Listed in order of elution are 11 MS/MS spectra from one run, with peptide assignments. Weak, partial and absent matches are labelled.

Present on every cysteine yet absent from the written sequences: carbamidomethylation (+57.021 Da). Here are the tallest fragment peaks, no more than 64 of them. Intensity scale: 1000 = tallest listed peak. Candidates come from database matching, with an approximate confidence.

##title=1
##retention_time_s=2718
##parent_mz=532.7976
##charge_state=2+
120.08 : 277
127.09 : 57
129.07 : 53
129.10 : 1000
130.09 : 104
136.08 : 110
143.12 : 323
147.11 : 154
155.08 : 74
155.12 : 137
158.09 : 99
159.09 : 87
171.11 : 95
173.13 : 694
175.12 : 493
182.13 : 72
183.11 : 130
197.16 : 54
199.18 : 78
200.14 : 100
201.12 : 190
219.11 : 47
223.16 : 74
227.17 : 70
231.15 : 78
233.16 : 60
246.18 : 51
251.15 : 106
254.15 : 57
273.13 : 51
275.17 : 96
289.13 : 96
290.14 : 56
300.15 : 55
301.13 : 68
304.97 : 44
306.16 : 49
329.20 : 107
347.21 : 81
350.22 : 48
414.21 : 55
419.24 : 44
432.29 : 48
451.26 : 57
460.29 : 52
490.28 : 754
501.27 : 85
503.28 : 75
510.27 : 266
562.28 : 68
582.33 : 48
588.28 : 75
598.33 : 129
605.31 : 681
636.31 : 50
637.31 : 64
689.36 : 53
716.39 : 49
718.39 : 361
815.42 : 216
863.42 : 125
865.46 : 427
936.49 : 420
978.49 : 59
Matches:
- KAFLN(deam)AIMR: firm
Molecular formula: C48H81N13O12S
Order not shown by the fragments: none
Fragment matches: {"y4": 490.28, "y5": 605.31, "y1": 175.12, "y7": 865.46, "y8": 936.49, "y6": 718.39, "imm F": 120.08, "b2-NH3": 183.11, "b3-H2O": 329.20, "b2": 200.14, "y1-NH3": 158.09, "y2-NH3": 289.13, "b3": 347.21, "y5-NH3": 588.28, "b2-H2O": 182.13, "int LN(deam)A": 300.15, "b4": 460.29, "y2": 306.16, "a4": 432.29, "int AF": 219.11, "y3": 419.24}

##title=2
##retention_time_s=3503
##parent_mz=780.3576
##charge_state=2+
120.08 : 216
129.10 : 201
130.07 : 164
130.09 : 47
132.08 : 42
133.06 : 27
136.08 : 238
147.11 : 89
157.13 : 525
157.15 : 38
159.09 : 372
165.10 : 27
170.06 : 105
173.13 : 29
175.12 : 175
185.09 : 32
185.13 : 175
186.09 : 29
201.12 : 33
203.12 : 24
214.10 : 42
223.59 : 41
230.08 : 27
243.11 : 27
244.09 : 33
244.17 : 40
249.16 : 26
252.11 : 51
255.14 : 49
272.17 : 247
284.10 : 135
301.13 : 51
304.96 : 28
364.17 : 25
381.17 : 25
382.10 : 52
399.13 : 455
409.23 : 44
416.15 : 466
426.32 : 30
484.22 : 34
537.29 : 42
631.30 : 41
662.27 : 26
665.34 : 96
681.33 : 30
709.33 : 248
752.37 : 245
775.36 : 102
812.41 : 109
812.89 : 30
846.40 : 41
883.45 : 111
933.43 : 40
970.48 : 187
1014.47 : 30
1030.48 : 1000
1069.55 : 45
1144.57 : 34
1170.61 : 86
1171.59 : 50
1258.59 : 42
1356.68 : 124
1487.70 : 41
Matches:
- WNDIPSAGSPMMPR isolated at M+1: firm
Molecular formula: C67H103N19O20S2
Order not shown by the fragments: W1-N2, G8-S9, P10-M12
Fragment matches: {"y10": 1030.48, "b3": 416.15, "b3-NH3": 399.13, "imm W": 159.09, "y2": 272.17, "y1": 175.12, "b2-NH3": 284.10, "y7": 775.36, "b2": 301.13, "y2-NH3": 255.14, "y12": 1258.59, "y8": 846.40, "y5": 631.30, "y9": 933.43, "int PS": 185.09, "int ND": 230.08}

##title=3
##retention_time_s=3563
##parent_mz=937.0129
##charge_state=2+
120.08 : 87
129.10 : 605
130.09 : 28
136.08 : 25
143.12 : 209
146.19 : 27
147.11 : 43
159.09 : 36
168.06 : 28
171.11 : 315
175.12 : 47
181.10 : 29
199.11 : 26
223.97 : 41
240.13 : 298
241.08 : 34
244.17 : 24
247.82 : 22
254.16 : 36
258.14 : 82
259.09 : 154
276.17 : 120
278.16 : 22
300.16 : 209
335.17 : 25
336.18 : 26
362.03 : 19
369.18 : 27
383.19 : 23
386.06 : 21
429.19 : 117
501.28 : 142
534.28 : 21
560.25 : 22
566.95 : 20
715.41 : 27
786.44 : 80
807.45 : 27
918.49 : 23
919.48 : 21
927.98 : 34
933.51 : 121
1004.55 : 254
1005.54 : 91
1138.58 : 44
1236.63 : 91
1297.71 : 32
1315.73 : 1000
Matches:
- GLEEKPTIAFATIPAASR isolated at M+1: firm
Molecular formula: C84H138N22O26
Order not shown by the fragments: G1-L2, P6-I8, T12-I13, P14-S17
Fragment matches: {"y13": 1315.73, "b2": 171.11, "int PAA": 240.13, "y10": 1004.55, "a2": 143.12, "b3": 300.16, "int EE": 259.09, "y5": 501.28, "y9": 933.51, "b4": 429.19, "imm F": 120.08, "int EK": 258.14, "y8": 786.44, "y1": 175.12, "int EE-H2O": 241.08, "y13-H2O": 1297.71, "int PT-H2O": 181.10, "y7": 715.41, "int PT": 199.11}

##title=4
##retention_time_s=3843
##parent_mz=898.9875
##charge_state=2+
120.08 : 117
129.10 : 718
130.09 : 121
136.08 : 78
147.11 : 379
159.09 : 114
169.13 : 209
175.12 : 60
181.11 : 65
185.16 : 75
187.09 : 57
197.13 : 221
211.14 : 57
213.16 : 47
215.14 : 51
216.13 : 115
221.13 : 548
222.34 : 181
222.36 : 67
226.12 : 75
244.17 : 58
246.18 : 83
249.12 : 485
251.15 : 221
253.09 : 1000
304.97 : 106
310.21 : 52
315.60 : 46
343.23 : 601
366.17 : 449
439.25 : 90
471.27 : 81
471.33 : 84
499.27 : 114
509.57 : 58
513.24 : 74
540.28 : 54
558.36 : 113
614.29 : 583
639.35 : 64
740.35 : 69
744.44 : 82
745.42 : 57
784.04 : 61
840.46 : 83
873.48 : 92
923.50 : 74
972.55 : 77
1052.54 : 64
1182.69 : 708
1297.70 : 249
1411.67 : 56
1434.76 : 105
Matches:
- TFLHDPLVEWSKPVK isolated at M+1: firm
Molecular formula: C86H130N20O22
Order not shown by the fragments: T1-F2, P6-L7
Fragment matches: {"int HD": 253.09, "y1-H2O": 129.10, "y10": 1182.69, "y3": 343.23, "b5": 614.29, "a2": 221.13, "b2": 249.12, "int LHD": 366.17, "y1": 147.11, "y11": 1297.70, "int PV": 197.13, "int LH": 251.15, "int PV-CO": 169.13, "y1-NH3": 130.09, "imm F": 120.08, "int SK": 216.13, "imm W": 159.09, "b4": 499.27, "y5": 558.36, "y12": 1434.76, "y7": 873.48, "int PLVE": 439.25, "y4": 471.33, "y2": 246.18, "y6": 744.44, "y8": 972.55, "b8": 923.50, "b9": 1052.54, "int PL": 211.14, "int PLV": 310.21}

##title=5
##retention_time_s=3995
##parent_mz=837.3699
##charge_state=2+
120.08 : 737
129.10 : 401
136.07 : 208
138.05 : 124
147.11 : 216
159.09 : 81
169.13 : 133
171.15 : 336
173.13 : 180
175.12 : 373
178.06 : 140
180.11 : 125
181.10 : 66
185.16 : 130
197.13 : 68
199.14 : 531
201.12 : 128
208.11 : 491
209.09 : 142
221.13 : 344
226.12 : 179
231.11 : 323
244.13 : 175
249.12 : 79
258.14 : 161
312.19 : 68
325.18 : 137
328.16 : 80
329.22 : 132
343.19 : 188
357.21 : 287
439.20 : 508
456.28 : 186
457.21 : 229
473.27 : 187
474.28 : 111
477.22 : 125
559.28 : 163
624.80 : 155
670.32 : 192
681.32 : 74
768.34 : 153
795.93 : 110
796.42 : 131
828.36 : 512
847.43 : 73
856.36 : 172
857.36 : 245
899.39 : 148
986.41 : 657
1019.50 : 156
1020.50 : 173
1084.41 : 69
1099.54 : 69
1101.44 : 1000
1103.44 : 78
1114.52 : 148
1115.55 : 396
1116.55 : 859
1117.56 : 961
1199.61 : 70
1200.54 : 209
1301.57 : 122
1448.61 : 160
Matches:
- QPFTVN(deam)SMSGFGMNR: firm
Molecular formula: C71H108N20O23S2
Order not shown by the fragments: Q1-P2, T4-V5, G10-F11, G12-N14
Fragment matches: {"y10": 1101.44, "imm F": 120.08, "y9": 986.41, "parent-H2O^2+": 828.36, "b2-H2O": 208.11, "y1": 175.12, "b4-NH3": 457.21, "b6-H2O": 670.32, "b2": 226.12, "y13": 1448.61, "y7": 768.34, "y8": 899.39, "b2-NH3": 209.09, "y4": 477.22, "y12": 1301.57, "y6": 681.32, "y10-NH3": 1084.41}

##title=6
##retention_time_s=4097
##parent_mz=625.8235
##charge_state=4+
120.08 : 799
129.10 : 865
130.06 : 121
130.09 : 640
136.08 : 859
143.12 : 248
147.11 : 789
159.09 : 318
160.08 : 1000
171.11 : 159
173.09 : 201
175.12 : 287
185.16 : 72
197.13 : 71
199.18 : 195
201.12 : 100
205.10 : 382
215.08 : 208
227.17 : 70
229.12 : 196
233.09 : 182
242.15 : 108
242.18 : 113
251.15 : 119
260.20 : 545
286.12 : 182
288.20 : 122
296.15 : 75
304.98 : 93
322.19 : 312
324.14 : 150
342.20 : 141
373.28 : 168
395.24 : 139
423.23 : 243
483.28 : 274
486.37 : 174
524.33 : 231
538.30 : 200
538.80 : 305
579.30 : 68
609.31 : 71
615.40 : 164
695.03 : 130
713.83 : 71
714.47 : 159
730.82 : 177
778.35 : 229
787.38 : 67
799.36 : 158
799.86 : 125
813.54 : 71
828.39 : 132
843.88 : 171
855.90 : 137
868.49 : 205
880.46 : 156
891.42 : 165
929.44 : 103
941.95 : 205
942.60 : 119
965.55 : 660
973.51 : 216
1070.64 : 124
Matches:
- MTALHWATEHNHQEVVELLIK isolated at M+1: firm
Molecular formula: C112H175N31O32S
Order not shown by the fragments: M1-T2, A3-L4, A7-H12, Q13-E14
Fragment matches: {"y1-H2O": 129.10, "y1": 147.11, "y1-NH3": 130.09, "y2": 260.20, "a2": 205.10, "imm W": 159.09, "int ALH": 322.19, "int TALH": 423.23, "y16^2+": 973.51, "b2-H2O": 215.08, "b2": 233.09, "b3-H2O": 286.12, "y4": 486.37, "b14^2+": 843.88, "y3": 373.28, "y5": 615.40, "y6": 714.47, "y15^2+": 880.46, "int VEL": 342.20, "y17^3+": 695.03, "y9": 1070.64, "y2-H2O": 242.18, "y7": 813.54}

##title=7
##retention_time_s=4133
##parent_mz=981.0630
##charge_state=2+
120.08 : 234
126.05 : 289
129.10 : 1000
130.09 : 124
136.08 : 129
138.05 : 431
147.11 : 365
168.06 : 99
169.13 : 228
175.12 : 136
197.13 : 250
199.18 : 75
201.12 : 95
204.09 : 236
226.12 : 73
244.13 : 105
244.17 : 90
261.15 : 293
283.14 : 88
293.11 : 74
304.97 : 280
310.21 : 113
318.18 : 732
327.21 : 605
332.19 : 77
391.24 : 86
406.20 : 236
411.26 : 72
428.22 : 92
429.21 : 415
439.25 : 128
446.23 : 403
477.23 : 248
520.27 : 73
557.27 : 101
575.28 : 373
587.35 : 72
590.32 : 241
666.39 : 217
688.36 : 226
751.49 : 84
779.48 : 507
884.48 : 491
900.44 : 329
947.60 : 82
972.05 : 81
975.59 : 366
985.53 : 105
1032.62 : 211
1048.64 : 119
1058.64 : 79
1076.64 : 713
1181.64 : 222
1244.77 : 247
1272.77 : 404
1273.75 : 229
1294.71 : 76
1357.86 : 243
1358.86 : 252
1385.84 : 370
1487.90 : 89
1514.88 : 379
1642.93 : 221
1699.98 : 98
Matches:
- GLRPLELPVTPVIEQGNK isolated at M+1: firm
Molecular formula: C88H150N24O26
Order not shown by the fragments: G1-R3, P4-E6, P8-V9
Fragment matches: {"y1-H2O": 129.10, "y3": 318.18, "b10": 1076.64, "b3": 327.21, "b7": 779.48, "y8": 884.48, "y4-NH3": 429.21, "b12": 1272.77, "y4": 446.23, "b14": 1514.88, "y5": 575.28, "b13": 1385.84, "b9": 975.59, "y1": 147.11, "y2": 261.15, "a13 isotope": 1358.86, "int PV": 197.13, "a12": 1244.77, "a13": 1357.86, "int PV-CO": 169.13, "y6": 688.36, "y11": 1181.64, "b15": 1642.93, "b6": 666.39, "int ELPV": 439.25, "y1-NH3": 130.09, "a10": 1048.64, "int LPV": 310.21, "y2-NH3": 244.13, "y9": 985.53, "y5-H2O": 557.27, "b16": 1699.98, "int VT": 201.12, "y4-H2O": 428.22, "a9": 947.60, "parent-NH3^2+": 972.05, "b10-H2O": 1058.64, "y12": 1294.71, "int LPVT": 411.26, "b11^2+": 587.35}

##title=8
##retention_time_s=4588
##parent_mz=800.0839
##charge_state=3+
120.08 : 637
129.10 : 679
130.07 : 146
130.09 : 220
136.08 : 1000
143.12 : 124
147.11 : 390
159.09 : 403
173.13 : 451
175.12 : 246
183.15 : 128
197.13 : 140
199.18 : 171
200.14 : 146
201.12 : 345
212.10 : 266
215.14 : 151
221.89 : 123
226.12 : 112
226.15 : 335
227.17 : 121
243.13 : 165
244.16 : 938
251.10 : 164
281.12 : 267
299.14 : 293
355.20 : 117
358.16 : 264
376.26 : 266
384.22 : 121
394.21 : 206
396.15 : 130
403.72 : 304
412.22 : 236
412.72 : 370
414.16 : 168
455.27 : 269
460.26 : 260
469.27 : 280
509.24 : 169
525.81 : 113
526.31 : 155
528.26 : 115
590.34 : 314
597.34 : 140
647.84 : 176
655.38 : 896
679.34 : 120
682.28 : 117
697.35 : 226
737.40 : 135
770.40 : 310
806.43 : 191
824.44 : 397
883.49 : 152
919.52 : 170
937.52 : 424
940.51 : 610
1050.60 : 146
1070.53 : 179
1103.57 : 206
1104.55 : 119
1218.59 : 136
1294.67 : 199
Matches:
- KPQHVFSILEDYGLDPNSIPK isolated at M+1: firm
Molecular formula: C110H169N27O33
Order not shown by the fragments: K1-P2, Q3-V5, P16-I19
Fragment matches: {"imm Y": 136.08, "y2": 244.16, "y6": 655.38, "y1-H2O": 129.10, "imm F": 120.08, "y9": 940.51, "int SI-CO": 173.13, "b8": 937.52, "b7": 824.44, "y1": 147.11, "b7^2+": 412.72, "int SI": 201.12, "b2": 226.15, "b5": 590.34, "y7": 770.40, "b7-H2O^2+": 403.72, "int PNS": 299.14, "b8^2+": 469.27, "int PNS-H2O": 281.12, "int PN": 212.10, "int LED": 358.16, "b8-H2O^2+": 460.26, "int PNSI": 412.22, "y1-NH3": 130.09, "y10": 1103.57, "b11": 1294.67, "b7-H2O": 806.43, "b11^2+": 647.84, "int IL-CO": 199.18, "int DPNS": 414.16, "int LE": 243.13, "b9^2+ isotope": 526.31, "y8": 883.49, "int LE-CO": 215.14, "b9": 1050.60, "y11": 1218.59, "b6": 737.40, "int IL": 227.17, "b9^2+": 525.81, "int PQ": 226.12}

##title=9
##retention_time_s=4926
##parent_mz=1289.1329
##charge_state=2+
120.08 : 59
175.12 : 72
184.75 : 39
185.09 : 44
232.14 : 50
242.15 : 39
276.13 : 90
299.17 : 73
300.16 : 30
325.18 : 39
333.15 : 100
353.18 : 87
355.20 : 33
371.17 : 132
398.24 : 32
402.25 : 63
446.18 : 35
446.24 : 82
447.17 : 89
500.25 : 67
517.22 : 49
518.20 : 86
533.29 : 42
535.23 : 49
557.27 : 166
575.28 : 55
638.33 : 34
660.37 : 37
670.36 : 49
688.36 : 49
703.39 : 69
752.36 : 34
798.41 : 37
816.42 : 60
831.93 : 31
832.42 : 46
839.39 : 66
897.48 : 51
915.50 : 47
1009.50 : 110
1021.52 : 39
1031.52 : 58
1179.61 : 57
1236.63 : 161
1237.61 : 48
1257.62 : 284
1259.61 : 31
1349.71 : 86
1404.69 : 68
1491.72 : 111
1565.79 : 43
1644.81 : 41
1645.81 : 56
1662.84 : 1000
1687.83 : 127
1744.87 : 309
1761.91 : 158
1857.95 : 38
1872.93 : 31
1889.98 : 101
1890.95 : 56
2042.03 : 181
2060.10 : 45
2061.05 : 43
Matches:
- QFGMAPSIGPVSFPEAQEGLMGIGR isolated at M+1: firm
Molecular formula: C114H178N30O34S2
Order not shown by the fragments: Q1-F2, M4-A5, P6-S7, I8-G9, P10-V11, P14-E15, A16-E18, G19-L20, G22-I23
Fragment matches: {"y12": 1257.62, "y20": 2042.03, "y16": 1687.83, "y14": 1491.72, "b3": 333.15, "b2": 276.13, "b4-NH3": 447.17, "b5-NH3": 518.20, "y1": 175.12, "y7": 703.39, "y13": 1404.69, "y4": 402.25, "imm F": 120.08, "y10": 1031.52, "y2": 232.14, "b5-H2O": 517.22, "b5": 535.23, "y5": 533.29, "y20^2+": 1021.52, "y18": 1857.95, "b4-H2O": 446.18, "int PSIG": 355.20, "int EGL": 300.16}

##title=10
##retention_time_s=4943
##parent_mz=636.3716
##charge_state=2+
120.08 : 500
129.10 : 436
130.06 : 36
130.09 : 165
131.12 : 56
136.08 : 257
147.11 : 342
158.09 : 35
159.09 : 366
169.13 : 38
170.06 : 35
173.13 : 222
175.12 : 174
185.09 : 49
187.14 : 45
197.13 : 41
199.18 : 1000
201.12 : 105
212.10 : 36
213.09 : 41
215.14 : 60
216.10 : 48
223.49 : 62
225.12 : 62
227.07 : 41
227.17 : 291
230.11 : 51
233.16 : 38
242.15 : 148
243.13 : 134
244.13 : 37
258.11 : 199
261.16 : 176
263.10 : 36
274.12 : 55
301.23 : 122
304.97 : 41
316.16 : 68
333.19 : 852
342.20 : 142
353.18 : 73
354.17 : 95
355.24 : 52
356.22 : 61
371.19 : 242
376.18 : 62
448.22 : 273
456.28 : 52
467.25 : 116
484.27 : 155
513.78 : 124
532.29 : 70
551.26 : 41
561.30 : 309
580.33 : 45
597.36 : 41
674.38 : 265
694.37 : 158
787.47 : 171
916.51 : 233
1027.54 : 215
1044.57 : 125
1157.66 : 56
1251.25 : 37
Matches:
- LLQELLLDWK isolated at M+1: firm
Molecular formula: C61H99N13O16
Order not shown by the fragments: none
Fragment matches: {"a2": 199.18, "y2": 333.19, "y1-H2O": 129.10, "imm W": 159.09, "y1": 147.11, "y4": 561.30, "b2": 227.17, "y3": 448.22, "y5": 674.38, "int LQE": 371.19, "y7": 916.51, "y8-NH3": 1027.54, "int QE": 258.11, "y6": 787.47, "y1-NH3": 130.09, "b4": 484.27, "int LQ": 242.15, "int LLD": 342.20, "int EL": 243.13, "y8": 1044.57, "y8-H2O^2+": 513.78, "b4-NH3": 467.25, "int LQE-H2O": 353.18, "y2-NH3": 316.16, "int EL-H2O": 225.12, "int ELL": 356.22, "int EL-CO": 215.14, "y9": 1157.66, "b3": 355.24, "int QE-CO": 230.11, "b5-NH3": 580.33, "b5": 597.36}

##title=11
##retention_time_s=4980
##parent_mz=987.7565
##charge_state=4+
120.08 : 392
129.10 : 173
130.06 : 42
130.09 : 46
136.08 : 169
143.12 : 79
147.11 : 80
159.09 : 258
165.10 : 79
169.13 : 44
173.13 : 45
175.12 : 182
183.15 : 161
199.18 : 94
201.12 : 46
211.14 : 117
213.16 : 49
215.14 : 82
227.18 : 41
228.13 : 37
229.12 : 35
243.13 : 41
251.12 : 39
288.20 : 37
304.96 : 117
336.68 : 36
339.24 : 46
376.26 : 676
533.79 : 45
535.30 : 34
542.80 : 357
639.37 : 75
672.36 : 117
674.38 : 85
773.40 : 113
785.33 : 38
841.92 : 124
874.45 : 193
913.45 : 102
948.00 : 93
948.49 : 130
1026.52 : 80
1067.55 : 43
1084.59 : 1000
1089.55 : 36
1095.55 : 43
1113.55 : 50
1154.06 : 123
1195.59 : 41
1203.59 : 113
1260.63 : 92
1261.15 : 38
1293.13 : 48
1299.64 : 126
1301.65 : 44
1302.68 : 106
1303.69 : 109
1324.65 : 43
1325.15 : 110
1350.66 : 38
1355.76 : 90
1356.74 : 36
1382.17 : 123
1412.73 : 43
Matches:
- KPIGWDTDISWLTGEELHVEVLENVPLTTHNFVR isolated at M+3: fair
- KPIGWDTDISWLTGEELHVEVLEN(deam)VPLTTHNFVR isolated at M+2: speculative
A deamidated peptide is hard to tell from a heavier isotope of the unmodified one.
Fragment matches (top candidate): {"y9": 1084.59, "imm F": 120.08, "y9^2+": 542.80, "imm W": 159.09, "y7": 874.45, "y1": 175.12, "int PI-CO": 183.15, "b11": 1299.64, "b15-NH3^2+": 841.92, "b20^2+": 1154.06, "int PI": 211.14, "y5": 672.36, "y6": 773.40, "b21^2+": 1203.59, "b23^2+ isotope": 1325.15, "b8": 913.45, "int LT": 215.14, "b9": 1026.52, "b10": 1113.55, "int VL": 213.16, "int IS": 201.12, "b3": 339.24, "int IS-CO": 173.13, "y9-H2O^2+": 533.79, "b10-H2O": 1095.55, "b12": 1412.73, "y9-NH3": 1067.55, "b23^2+": 1324.65, "int EL": 243.13, "y5^2+": 336.68, "b19^2+": 1089.55, "int DI": 229.12, "y4": 535.30}

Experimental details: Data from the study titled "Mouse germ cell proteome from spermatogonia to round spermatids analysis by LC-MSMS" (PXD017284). Sampled organism(s): Mus musculus. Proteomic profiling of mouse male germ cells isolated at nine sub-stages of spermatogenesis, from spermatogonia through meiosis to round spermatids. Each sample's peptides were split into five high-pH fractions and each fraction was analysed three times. Lysis in urea/thiourea/SDS buffer, DTT reduction, IAM alkylation, trypsin digestion; high-pH reversed-phase fractionation into five fractions; Ultimate 3000 nanoLC with Q Exactive HF data-dependent MS/MS. The sample: material: male germ cells; fraction: fraction 4. Enzyme: trypsin. Acquisition details: instrument Q Exactive HF, fragmentation HCD.